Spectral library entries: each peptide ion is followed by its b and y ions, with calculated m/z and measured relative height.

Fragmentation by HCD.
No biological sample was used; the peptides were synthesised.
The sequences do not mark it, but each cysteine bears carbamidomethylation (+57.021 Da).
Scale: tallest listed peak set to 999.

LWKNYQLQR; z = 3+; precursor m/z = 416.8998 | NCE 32
949.52 | 84 y7;
821.43 | 653 y6;
707.38 | 230 y5;
568.30 | 93 y8 2+;
544.32 | 121 y4;
475.26 | 224 y7 2+;
416.26 | 297 y3;
303.18 | 141 y2;
175.12 | 999 y1

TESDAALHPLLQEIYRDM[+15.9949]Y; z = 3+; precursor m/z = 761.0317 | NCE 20
1456.71 | 38 y11;
1405.70 | 10 b13;
1276.65 | 12 b12;
1246.58 | 16 y9;
1148.59 | 32 b11;
1133.49 | 35 y8;
1090.52 | 26 y18 2+;
1050.51 | 30 b18 2+;
1035.51 | 18 b10;
1026.00 | 999 y17 2+;
1005.43 | 79 y7;
982.48 | 116 y16 2+;
976.99 | 9 b17 2+;
924.97 | 104 y15 2+;
919.48 | 19 b16 2+;
889.45 | 108 y14 2+;
876.39 | 72 y6;
853.93 | 50 y13 2+;
825.37 | 38 b8;
797.39 | 62 y12 2+;
763.31 | 149 y5;
759.89 | 38 b14 2+;
728.86 | 78 y11 2+;
703.35 | 104 b13 2+;
688.31 | 13 b7;
680.33 | 5 y10 2+;
638.83 | 48 b12 2+;
623.79 | 9 y9 2+;
600.24 | 40 y4;
575.23 | 17 b6;
574.80 | 27 b11 2+;
567.25 | 22 y8 2+;
518.26 | 16 b10 2+;
504.19 | 22 b5;
503.22 | 6 y7 2+;
444.14 | 12 y3;
438.70 | 14 y6 2+;
433.16 | 33 b4;
413.19 | 9 b8 2+;
329.12 | 7 y2;
318.13 | 53 b3;
231.10 | 588 b2;
182.08 | 19 y1

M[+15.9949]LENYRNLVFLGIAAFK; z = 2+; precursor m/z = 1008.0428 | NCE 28
1721.90 | 255 b15;
1650.87 | 142 b14;
1579.83 | 257 b13;
1466.75 | 213 b12;
1409.72 | 309 b11;
1296.64 | 212 b10;
1149.57 | 432 b9;
965.58 | 131 y9;
866.51 | 346 y8;
825.94 | 322 b14 2+;
813.46 | 208 y14 2+;
790.42 | 224 b13 2+;
733.88 | 999 b12 2+;
719.45 | 144 y7;
705.37 | 172 b11 2+;
648.82 | 430 b10 2+;
606.36 | 377 y6;
575.29 | 230 b9 2+;
436.26 | 683 y4;
365.22 | 483 y3;
294.18 | 799 y2;
147.11 | 362 y1

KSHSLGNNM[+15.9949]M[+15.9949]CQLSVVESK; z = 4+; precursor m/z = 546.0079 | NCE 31
889.50 | 32 y8;
838.42 | 30 b8;
767.33 | 19 b13 2+;
761.44 | 311 y7;
724.37 | 51 b7;
710.79 | 237 b12 2+;
648.36 | 999 y6;
646.76 | 171 b11 2+;
566.75 | 277 b10 2+;
561.32 | 310 y5;
493.23 | 407 b9 2+;
462.26 | 452 y4;
440.23 | 21 b4;
431.51 | 24 b11 3+;
419.71 | 242 b8 2+;
378.17 | 192 b10 3+;
363.19 | 228 y3;
362.69 | 59 b7 2+;
353.19 | 24 b3;
329.16 | 192 b9 3+;
277.16 | 22 b5 2+;
234.14 | 408 y2;
216.13 | 87 b2;
147.11 | 81 y1

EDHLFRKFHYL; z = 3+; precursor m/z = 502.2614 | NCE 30
687.34 | 697 b10 2+;
630.85 | 515 y9 2+;
605.81 | 697 b9 2+;
562.32 | 577 y8 2+;
505.78 | 575 y7 2+;
432.22 | 102 y3;
382.14 | 245 b3;
295.17 | 999 y2;
132.10 | 389 y1

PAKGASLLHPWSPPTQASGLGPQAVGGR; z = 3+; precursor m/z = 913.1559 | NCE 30
1862.95 | 35 y19;
1765.90 | 16 y18;
1579.82 | 59 y17;
1492.79 | 142 y16;
1395.73 | 108 y15;
1298.68 | 44 y14;
1285.19 | 27 y26 2+;
1245.67 | 181 b12;
1225.15 | 21 b25 2+;
1221.14 | 107 y25 2+;
1197.63 | 51 y13;
1192.63 | 18 y24 2+;
1158.64 | 50 b11;
1157.11 | 36 y23 2+;
1069.57 | 187 y12;
1057.05 | 17 y21 2+;
1027.54 | 42 b21 2+;
1000.51 | 54 y20 2+;
999.03 | 57 b20 2+;
998.54 | 249 y11;
972.56 | 19 b10;
942.49 | 51 b19 2+;
931.98 | 181 y19 2+;
913.98 | 205 b18 2+;
911.51 | 203 y10;
883.45 | 15 y18 2+;
875.51 | 366 b9;
870.47 | 111 b17 2+;
854.48 | 76 y9;
834.95 | 79 b16 2+;
790.41 | 72 y17 2+;
770.92 | 29 b15 2+;
746.90 | 999 y16 2+;
741.40 | 393 y8;
720.39 | 17 b14 2+;
698.37 | 50 y15 2+;
684.38 | 176 y7;
671.87 | 54 b13 2+;
625.37 | 39 b7;
623.34 | 97 b12 2+;
599.32 | 17 y13 2+;
587.33 | 14 y6;
579.82 | 48 b11 2+;
535.29 | 9 y12 2+;
512.28 | 19 b6;
486.78 | 17 b10 2+;
459.27 | 46 y5;
438.26 | 61 b9 2+;
427.75 | 12 y9 2+;
425.25 | 42 b5;
388.23 | 44 y4;
354.21 | 29 b4;
342.69 | 33 y7 2+;
297.19 | 95 b3;
289.16 | 132 y3;
232.14 | 21 y2;
175.12 | 22 y1;
169.10 | 60 b2

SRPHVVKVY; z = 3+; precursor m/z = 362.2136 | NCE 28
804.48 | 66 b7;
744.44 | 5 y6;
676.39 | 378 b6;
607.38 | 95 y5;
577.32 | 183 b5;
508.31 | 301 y4;
499.30 | 5 y8 2+;
478.25 | 999 b4;
452.28 | 350 b8 2+;
421.25 | 99 y7 2+;
409.24 | 191 y3;
402.75 | 210 b7 2+;
372.72 | 60 y6 2+;
341.19 | 27 b3;
338.70 | 125 b6 2+;
304.19 | 83 y5 2+;
289.16 | 220 b5 2+;
281.15 | 87 y2;
244.14 | 82 b2;
239.63 | 460 b4 2+;
182.08 | 407 y1

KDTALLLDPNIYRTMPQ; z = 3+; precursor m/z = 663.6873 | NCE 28
1119.56 | 81 y9;
1081.59 | 139 b10;
1022.51 | 78 y8;
921.99 | 58 b16 2+;
908.47 | 132 y7;
873.47 | 394 y15 2+;
870.49 | 397 b8;
807.95 | 131 b14 2+;
795.38 | 433 y6;
757.42 | 73 b13 2+;
755.47 | 153 b7;
642.38 | 267 b6;
632.32 | 76 y5;
560.28 | 381 y9 2+;
541.30 | 59 b10 2+;
529.30 | 128 b5;
484.28 | 32 b9 2+;
375.17 | 47 y3;
244.13 | 999 y2;
147.08 | 439 y1

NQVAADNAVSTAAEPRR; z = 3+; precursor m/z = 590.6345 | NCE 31
986.54 | 31 y9;
887.47 | 25 y8;
764.40 | 701 y15 2+;
714.86 | 999 y14 2+;
679.34 | 333 y13 2+;
643.83 | 148 y12 2+;
586.31 | 212 y11 2+;
529.29 | 23 y10 2+;
493.77 | 33 y9 2+;
484.25 | 9 b5;
444.24 | 14 y8 2+;
428.27 | 61 y3;
413.21 | 15 b4;
342.18 | 135 b3;
243.11 | 372 b2;
214.64 | 13 y3 2+;
175.12 | 53 y1

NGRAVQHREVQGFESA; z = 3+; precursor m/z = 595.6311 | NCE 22
848.42 | 94 b15 2+;
804.90 | 999 b14 2+;
740.38 | 399 b13 2+;
666.85 | 173 b12 2+;
638.34 | 211 b11 2+;
626.34 | 8 b6;
574.31 | 91 b10 2+;
524.77 | 10 b9 2+;
510.22 | 24 y5;
460.25 | 13 b8 2+;
453.20 | 8 y4;
382.20 | 10 b7 2+;
313.67 | 5 b6 2+;
306.13 | 66 y3;
177.09 | 434 y2

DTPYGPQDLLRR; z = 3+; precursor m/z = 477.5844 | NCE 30
954.55 | 5 y8;
607.84 | 999 y10 2+;
559.31 | 623 y9 2+;
557.39 | 39 y4;
477.78 | 713 y8 2+;
449.27 | 104 y7 2+;
400.74 | 5 y6 2+;
331.22 | 4 y2;
279.20 | 50 y4 2+;
217.08 | 87 b2;
175.12 | 69 y1

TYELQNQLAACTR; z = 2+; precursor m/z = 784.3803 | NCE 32
1303.64 | 393 y11;
1292.59 | 616 b11;
1174.60 | 502 y10;
1061.53 | 715 b9;
1061.52 | 715 y9;
933.46 | 928 y8;
819.41 | 493 y7;
691.36 | 568 y6;
578.27 | 999 y5;
507.24 | 646 b4;
507.23 | 646 y4;
436.20 | 316 y3;
394.16 | 736 b3;
276.17 | 201 y2;
265.12 | 825 b2;
175.12 | 858 y1